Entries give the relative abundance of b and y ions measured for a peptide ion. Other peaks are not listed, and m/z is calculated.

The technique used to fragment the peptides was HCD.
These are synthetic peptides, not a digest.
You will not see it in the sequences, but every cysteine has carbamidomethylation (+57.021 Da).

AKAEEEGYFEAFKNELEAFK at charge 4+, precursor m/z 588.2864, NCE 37
147.113 78 y1
183.113 9 y3^2+
200.139 26 b2
271.176 6 b3
294.181 75 y2
358.167 4 b7^2+
365.218 60 y3
400.219 15 b4
489.766 35 y8^2+
494.261 49 y4
529.262 32 b5
563.301 29 y9^2+
598.819 62 y10^2+
607.345 32 y5
658.304 18 b6
663.340 51 y11^2+
715.326 71 b7
736.388 25 y6
736.875 48 y12^2+
818.406 6 y13^2+
846.917 7 y14^2+
850.430 100 y7
878.389 45 b8
978.525 46 y8
1025.457 6 b9
1125.594 25 y9
1196.631 17 y10
1325.674 7 y11

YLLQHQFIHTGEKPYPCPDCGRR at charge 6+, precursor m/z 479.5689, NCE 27
175.119 6 y1
274.640 46 y4^2+
277.155 15 b2
339.817 18 y8^3+
380.680 23 y6^2+
426.522 7 y10^3+
460.695 13 y7^2+
509.221 100 y8^2+
531.242 14 y13^3+
548.272 7 y4
564.924 36 y14^3+
610.611 7 y15^3+
639.279 32 y10^2+
697.328 8 y17^3+
740.014 4 y18^3+
796.359 5 y13^2+

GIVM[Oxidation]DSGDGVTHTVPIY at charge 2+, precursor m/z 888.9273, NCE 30
171.113 15 b2
182.081 4 y1
270.181 20 b3
295.165 12 y2
392.218 100 y3
417.217 8 b4
491.286 3 y4
532.244 3 b5
593.264 2 b12^2+
619.276 2 b6
643.788 5 b13^2+
676.297 2 b7
693.322 3 b14^2+
729.393 3 y6
741.848 5 b15^2+
791.324 2 b8
798.390 2 b16^2+
803.875 1 y15^2+
830.441 4 y7
947.414 3 b10
986.531 4 y9
1048.462 1 b11
1101.557 2 y10
1158.579 5 y11
1185.521 3 b12
1245.611 6 y12
1286.568 11 b13
1360.638 10 y13
1385.637 33 b14
1507.673 6 y14
1606.742 1 y15

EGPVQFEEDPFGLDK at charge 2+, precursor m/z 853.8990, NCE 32
147.113 7 y1
187.071 5 b2
262.140 21 y2
284.124 8 b3
375.224 7 y3
383.193 7 b4
432.245 24 y4
511.251 5 b5
579.314 6 y5
662.806 1 y11^2+
676.366 100 y6
760.867 6 y13^2+
787.362 1 b7
789.378 2 y14^2+
791.393 14 y7
916.405 1 b8
920.436 12 y8
1049.479 23 y9
1196.547 46 y10
1324.606 14 y11
1332.574 1 b12
1423.674 3 y12
1520.727 1 y13

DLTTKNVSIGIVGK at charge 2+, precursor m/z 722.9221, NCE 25
147.113 21 y1
204.134 83 y2
229.118 29 b2
303.203 69 y3
330.166 18 b3
416.287 8 y4
431.214 10 b4
473.308 38 y5
507.819 15 y10^2+
515.282 16 b10^2+
558.343 38 y11^2+
571.824 14 b11^2+
586.392 10 y6
608.867 100 y12^2+
665.409 62 y13^2+
673.424 39 y7
772.493 19 y8
886.536 70 y9
972.536 14 b9
1014.631 29 y10
1029.557 23 b10
1115.678 20 y11
1142.642 31 b11
1216.726 8 y12
1241.710 16 b12

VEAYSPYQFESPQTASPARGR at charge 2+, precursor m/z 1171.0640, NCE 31
175.119 7 y1
229.118 10 b2
232.140 6 y2
300.155 14 b3
550.251 4 b5
556.331 6 y5
564.299 9 y11^2+
643.363 4 y6
702.355 4 y13^2+
766.384 2 y14^2+
810.367 4 b7
815.448 2 y8
896.442 38 y16^2+
938.425 3 b8
939.958 14 y17^2+
1021.490 9 y18^2+
1040.560 8 y10
1057.009 100 y19^2+
1121.530 7 y20^2+
1127.592 20 y11
1214.536 5 b10
1403.703 5 y13
1791.877 4 y16

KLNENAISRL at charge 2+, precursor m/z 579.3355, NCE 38
132.102 1 y1
242.186 6 b2
288.203 3 y2
356.229 3 b3
375.235 16 y3
485.272 2 b4
488.319 11 y4
513.788 2 b9^2+
559.356 17 y5
599.315 1 b5
670.352 2 b6
673.399 33 y6
783.436 1 b7
802.442 23 y7
870.468 1 b8
916.485 100 y8
1029.569 51 y9

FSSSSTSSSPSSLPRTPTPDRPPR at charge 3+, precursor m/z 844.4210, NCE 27
175.119 10 y1
235.108 21 b2
263.166 100 y4^2+
369.224 17 y3
525.326 23 y4
645.357 17 y11^2+
837.458 92 y15^2+
880.974 45 y16^2+
924.490 70 y17^2+
968.006 90 y18^2+
1018.530 47 y19^2+
1062.046 49 y20^2+
1082.019 13 b21^2+
1105.562 35 y21^2+
1149.078 40 y22^2+
1192.594 12 y23^2+

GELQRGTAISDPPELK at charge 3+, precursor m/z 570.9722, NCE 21
147.113 1 y1
187.071 11 b2
260.197 4 y2
292.176 17 y5^2+
300.155 4 b3
349.690 3 y6^2+
371.696 4 b7^2+
393.206 13 y7^2+
407.214 22 b8^2+
449.748 40 y8^2+
463.756 42 b9^2+
485.266 1 y9^2+
486.292 5 y4
507.272 14 b10^2+
564.786 24 b11^2+
583.345 100 y5
613.312 1 b12^2+
642.351 4 y12^2+
698.372 21 y6
706.381 12 y13^2+
726.360 2 b14^2+
742.384 10 b7
762.923 26 y14^2+
782.902 1 b15^2+
785.404 71 y7
813.421 49 b8
898.488 13 y8
926.505 14 b9
969.525 5 y9
1013.537 1 b10
1128.564 5 b11

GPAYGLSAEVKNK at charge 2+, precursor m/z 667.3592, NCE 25
147.113 7 y1
155.081 17 b2
226.119 40 b3
261.156 23 y2
389.182 27 b4
389.251 18 y3
446.203 11 b5
473.272 1 y9^2+
488.319 17 y4
554.803 44 y10^2+
559.287 27 b6
590.322 14 y11^2+
594.306 1 b12^2+
617.362 12 y5
638.848 17 y12^2+
646.320 9 b7
688.399 21 y6
717.357 5 b8
775.431 60 y7
846.399 10 b9
888.515 23 y8
945.536 100 y9
1073.563 9 b11
1108.600 34 y10
1179.637 19 y11
1187.605 6 b12

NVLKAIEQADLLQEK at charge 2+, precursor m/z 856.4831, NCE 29
147.113 10 y1
214.119 78 b2
276.155 19 y2
327.203 58 b3
404.214 25 y3
455.298 12 b4
484.282 2 b9^2+
517.298 21 y4
526.335 50 b5
541.796 11 b10^2+
598.338 8 b11^2+
630.382 36 y5
639.419 36 b6
693.385 56 y12^2+
745.409 14 y6
749.927 73 y13^2+
768.461 20 b7
783.430 7 b14^2+
799.462 8 y14^2+
816.446 25 y7
896.520 6 b8
944.505 31 y8
967.557 6 b9
1073.547 64 y9
1082.584 23 b10
1186.631 56 y10
1195.668 14 b11
1257.668 100 y11
1308.752 15 b12
1385.763 33 y12
1436.811 5 b13
1498.848 9 y13
1565.853 2 b14